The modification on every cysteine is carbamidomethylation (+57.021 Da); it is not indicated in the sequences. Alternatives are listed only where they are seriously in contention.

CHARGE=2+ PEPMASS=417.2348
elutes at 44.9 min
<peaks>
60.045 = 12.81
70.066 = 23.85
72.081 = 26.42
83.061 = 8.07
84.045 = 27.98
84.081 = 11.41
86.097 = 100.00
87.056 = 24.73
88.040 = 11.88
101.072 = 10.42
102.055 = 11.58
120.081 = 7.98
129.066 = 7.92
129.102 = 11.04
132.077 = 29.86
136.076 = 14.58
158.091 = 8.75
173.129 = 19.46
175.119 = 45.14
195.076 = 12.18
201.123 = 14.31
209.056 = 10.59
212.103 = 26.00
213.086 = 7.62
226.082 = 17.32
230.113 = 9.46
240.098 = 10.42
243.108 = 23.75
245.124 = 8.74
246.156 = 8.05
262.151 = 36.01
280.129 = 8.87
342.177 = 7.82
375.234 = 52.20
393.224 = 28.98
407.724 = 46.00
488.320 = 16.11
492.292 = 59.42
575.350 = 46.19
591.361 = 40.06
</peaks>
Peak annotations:
175.119: y1
246.156: y2
393.224: y3
492.292: y4
591.361: y5
243.108: b2
342.177: b3
158.091: y1-NH3
226.082: b2-NH3
87.056: a1
72.081: immonium V
84.045: immonium Q-NH3
101.072: immonium Q
120.081: immonium F
Possible sequences:
* NQVVFAR [99%]
Modifications: none | Chemical formula: C37H60N12O10 | Calculated mass: 832.4555 Da | Precursor mass error: -0.6 ppm | Explained intensity: 37% | Bond coverage: 5 of 6 | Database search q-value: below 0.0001 | Source protein: Endoplasmic reticulum resident protein 44 (Erp44, Q9D1Q6) | Position in protein: 83-89 | Organism: Mus musculus | Measured neutral mass: 832.455 Da

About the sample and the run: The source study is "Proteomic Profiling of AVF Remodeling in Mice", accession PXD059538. organism=Mus musculus. Proteins were digested with trypsin. Run on Q Exactive HF.